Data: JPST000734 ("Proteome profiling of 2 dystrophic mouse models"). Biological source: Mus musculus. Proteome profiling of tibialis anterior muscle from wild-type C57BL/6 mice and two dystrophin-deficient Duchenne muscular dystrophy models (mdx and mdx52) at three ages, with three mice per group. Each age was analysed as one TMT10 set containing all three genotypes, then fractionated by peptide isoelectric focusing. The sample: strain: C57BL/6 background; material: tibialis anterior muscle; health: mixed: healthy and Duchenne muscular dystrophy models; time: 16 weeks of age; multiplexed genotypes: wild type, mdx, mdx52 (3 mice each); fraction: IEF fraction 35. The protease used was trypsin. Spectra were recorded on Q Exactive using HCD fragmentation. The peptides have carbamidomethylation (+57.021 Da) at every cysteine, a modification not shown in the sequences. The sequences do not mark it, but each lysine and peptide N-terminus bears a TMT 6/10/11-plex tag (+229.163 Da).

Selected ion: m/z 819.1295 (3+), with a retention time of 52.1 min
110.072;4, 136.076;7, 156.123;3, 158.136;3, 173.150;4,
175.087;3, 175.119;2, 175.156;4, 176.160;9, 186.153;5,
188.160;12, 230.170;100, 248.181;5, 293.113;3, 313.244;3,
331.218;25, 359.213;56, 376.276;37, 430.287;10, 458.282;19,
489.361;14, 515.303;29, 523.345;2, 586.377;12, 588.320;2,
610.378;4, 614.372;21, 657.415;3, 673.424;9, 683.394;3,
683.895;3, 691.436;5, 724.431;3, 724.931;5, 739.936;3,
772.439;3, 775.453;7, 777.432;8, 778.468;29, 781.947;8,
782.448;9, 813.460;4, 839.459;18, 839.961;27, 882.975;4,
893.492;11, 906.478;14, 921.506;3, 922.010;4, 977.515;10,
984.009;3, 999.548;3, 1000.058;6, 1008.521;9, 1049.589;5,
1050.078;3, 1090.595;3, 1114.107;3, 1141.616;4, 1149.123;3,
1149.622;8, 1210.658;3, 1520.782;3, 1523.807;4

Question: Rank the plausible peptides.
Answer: EVGVYEALKDDSW[Oxidation]LK, 90%

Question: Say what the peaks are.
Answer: imm. Y = 136.076, tag ion = 230.170, internal YE = 293.113, a1 = 331.218, b1 = 359.213, y1 = 376.276, a2 = 430.287, b2 = 458.282, y2 = 489.361, b3 = 515.303, a4 = 586.377, internal KDD = 588.320, b4 = 614.372, internal ALKD = 657.415, y3-H2O = 673.424, y7++ = 683.394, y7++ M+1 = 683.895, y3 = 691.436, b9++ = 724.431, b9++ M+1 = 724.931, y8++ = 739.936, y9++ = 775.453, b5 = 777.432, y4 = 778.468, b10++ = 781.947, b10++ M+1 = 782.448, prec-NH3+++ = 813.460, b11++ = 839.459, b11++ M+1 = 839.961, b12++ = 882.975, y5 = 893.492, b6 = 906.478, y11++ = 921.506, y11++ M+1 = 922.010, b7 = 977.515, b13++ = 984.009, y13++ = 999.548, y13++ M+1 = 1000.058, y6 = 1008.521, b8 = 1090.595

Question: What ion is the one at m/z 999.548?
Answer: You are looking at y13++ at m/z 999.548, which corresponds to the last 13 residues (GVYEALKDDSWLK), charge 2+.

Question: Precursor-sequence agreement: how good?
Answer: That is an error of +2.1 ppm, since the calculated m/z is 819.1278.

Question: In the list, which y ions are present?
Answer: y1, y2, y3, y4, y5, y6, y7, y8, y9, y11 and y13.